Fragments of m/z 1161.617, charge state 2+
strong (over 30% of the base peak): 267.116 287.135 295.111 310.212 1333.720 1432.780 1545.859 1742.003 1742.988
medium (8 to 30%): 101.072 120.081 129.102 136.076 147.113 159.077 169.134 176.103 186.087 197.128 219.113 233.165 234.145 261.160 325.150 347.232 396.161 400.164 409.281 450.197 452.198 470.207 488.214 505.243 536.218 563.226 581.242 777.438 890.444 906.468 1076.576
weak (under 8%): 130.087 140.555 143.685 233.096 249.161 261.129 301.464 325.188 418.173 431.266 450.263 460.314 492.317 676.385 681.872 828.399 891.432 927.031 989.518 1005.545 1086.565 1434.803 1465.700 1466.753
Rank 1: YMTGQPVLVGTVAVETSELISK (near certain, 99%)
PTMs: none; Elemental formula: C103H172N24O34S; Calculated monoisotopic mass: 2321.2188 Da; Intensity explained: 71%; From protein: Protein translocase subunit SecA (secA, P28366); Residues: 426-447; Observed mass: 2321.219 Da; Order taken from the database: Y1-M2, G4-Q5, P6-V7, G10-V12, S17-E18
Fragment matches:
y13	1333.720
internal TGQ	287.135
y14	1432.780
y17	1742.003
a2	267.116
internal PVL	310.212
y15	1545.859
b2	295.111
internal PV	197.128
b5	581.242
y10	1076.576
Y immonium	136.076
internal PV-CO	169.134
b3	396.161
internal TG	159.077
y2	234.145
y8	906.468
b5-H2O	563.226
internal PVLV	409.281
Q immonium	101.072
b8	890.444
y7	777.438
y1-H2O	129.102
y1	147.113
y3	347.232
internal GQ	186.087
y9	1005.545
internal MT	233.096
y4	460.314
y18-NH3++	927.031
y6	676.385
internal MTGQ	418.173
y1-NH3	130.087
b9	989.518
internal QPV	325.188

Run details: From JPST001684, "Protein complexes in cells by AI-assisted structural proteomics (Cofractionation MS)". Source organism: Bacillus subtilis subsp. subtilis str. 168. Recorded for this sample: strain: 168. Proteolytic enzyme: trypsin. Instrument = Q Exactive.